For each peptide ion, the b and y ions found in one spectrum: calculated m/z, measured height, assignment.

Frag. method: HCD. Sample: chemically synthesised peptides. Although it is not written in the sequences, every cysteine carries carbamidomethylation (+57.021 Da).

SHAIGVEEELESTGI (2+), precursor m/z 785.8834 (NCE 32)
132.102 11 y1
189.123 32 y2
225.098 24 b2
290.171 17 y3
296.135 39 b3
347.680 1 b7^2+
377.203 8 y4
409.219 22 b4
412.201 6 b8^2+
466.241 16 b5
476.722 18 b9^2+
506.246 2 y5
533.264 5 b10^2+
565.309 39 b6
597.786 3 b11^2+
694.352 30 b7
823.394 30 b8
952.437 100 b9
1065.521 36 b10
1194.564 29 b11
1281.596 9 b12
1382.643 1 b13
1439.665 2 b14

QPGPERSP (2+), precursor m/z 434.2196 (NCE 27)
116.071 22 y1
203.103 6 y2
293.153 26 y5^2+
321.664 53 y6^2+
359.204 17 y3
370.190 14 y7^2+
376.688 7 b7^2+
488.246 22 y4
585.299 12 y5
642.321 100 y6

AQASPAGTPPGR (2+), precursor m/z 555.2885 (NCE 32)
175.119 21 y1
200.103 65 b2
271.140 28 b3
358.172 14 b4
376.706 24 y8^2+
420.222 9 y9^2+
426.246 33 y4
584.315 12 y6
655.352 18 y7
752.405 100 y8
839.437 29 y9
910.474 41 y10

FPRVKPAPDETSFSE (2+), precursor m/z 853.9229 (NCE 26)
148.060 4 y1
235.092 22 y2
245.128 2 b2
382.161 12 y3
398.745 1 b7^2+
401.230 9 b3
447.271 1 b8^2+
469.193 4 y4
500.298 12 b4
504.785 11 b9^2+
569.306 12 b10^2+
570.241 7 y5
619.830 35 b11^2+
628.393 76 b5
663.346 70 b12^2+
699.283 8 y6
725.446 3 b6
731.862 6 y13^2+
736.880 100 b13^2+
780.389 94 y14^2+
780.396 94 b14^2+
796.483 51 b7
893.536 2 b8
911.363 26 y8
982.400 2 y9
1008.562 17 b9
1079.453 28 y10
1137.605 11 b10
1207.548 3 y11
1238.653 6 b11
1306.616 2 y12
1325.685 5 b12
1462.717 1 y13
1472.753 4 b13
1559.770 1 y14
1559.785 1 b14

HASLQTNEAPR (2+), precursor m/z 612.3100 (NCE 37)
175.119 8 y1
209.103 100 b2
272.172 13 y2
296.135 10 b3
343.209 20 y3
409.219 3 b4
441.209 1 b8^2+
472.251 2 y4
537.278 3 b5
586.294 6 y5
687.342 19 y6
815.401 23 y7
881.411 2 b8
928.485 22 y8
1015.517 99 y9
1086.554 61 y10

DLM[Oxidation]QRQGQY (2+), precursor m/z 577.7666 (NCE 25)
182.081 62 y1
229.118 44 b2
310.140 20 y2
330.660 1 b5^2+
367.161 16 y3
376.154 50 b3
390.193 1 y6^2+
394.690 7 b6^2+
423.200 28 b7^2+
463.711 100 y7^2+
487.230 100 b8^2+
495.220 20 y4
504.212 10 b4
520.253 15 y8^2+
651.321 46 y5
660.313 48 b5
779.379 79 y6
788.372 50 b6
845.393 40 b7
926.415 54 y7
973.452 40 b8

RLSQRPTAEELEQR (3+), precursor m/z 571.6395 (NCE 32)
175.119 21 y1
270.192 3 b2
303.178 75 y2
321.196 28 b5^2+
357.224 3 b3
369.722 1 b6^2+
402.198 1 y6^2+
420.246 1 b7^2+
432.220 4 y3
455.764 2 b8^2+
485.283 4 b4
520.286 13 b9^2+
536.767 5 y9^2+
545.304 14 y4
584.807 36 b10^2+
614.818 1 y10^2+
641.349 22 b11^2+
674.347 12 y5
678.847 2 y11^2+
705.870 100 b12^2+
722.363 12 y12^2+
769.900 15 b13^2+
778.905 25 y13^2+
803.389 9 y6
874.427 8 y7
975.474 3 y8
1072.527 13 y9

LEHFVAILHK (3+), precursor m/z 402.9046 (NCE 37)
142.589 1 y2^2+
147.113 21 y1
190.600 1 b3^2+
199.132 2 y3^2+
243.134 4 b2
255.674 2 y4^2+
264.134 1 b4^2+
284.172 100 y2
291.192 1 y5^2+
380.193 95 b3
397.256 35 y3
482.790 2 y8^2+
510.340 9 y4
527.261 19 b4
581.377 11 y5
626.330 7 b5
680.445 4 y6
697.367 8 b6
810.451 1 b7
827.514 4 y7

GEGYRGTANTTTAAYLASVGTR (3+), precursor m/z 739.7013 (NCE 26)
175.119 11 y1
276.167 7 y2
333.188 25 y3
432.257 15 y4
504.231 9 b10^2+
519.289 51 y5
554.755 7 b11^2+
590.326 100 y6
605.278 6 b12^2+
640.797 17 b13^2+
676.315 32 b14^2+
703.410 83 y7
757.847 19 b15^2+
792.363 10 b8
814.389 17 b16^2+
849.908 9 b17^2+
866.473 89 y8
937.510 64 y9
1007.454 10 b10
1008.547 27 y10
1108.502 8 b11
1109.595 27 y11
1209.549 9 b12
1280.587 11 b13
1351.624 16 b14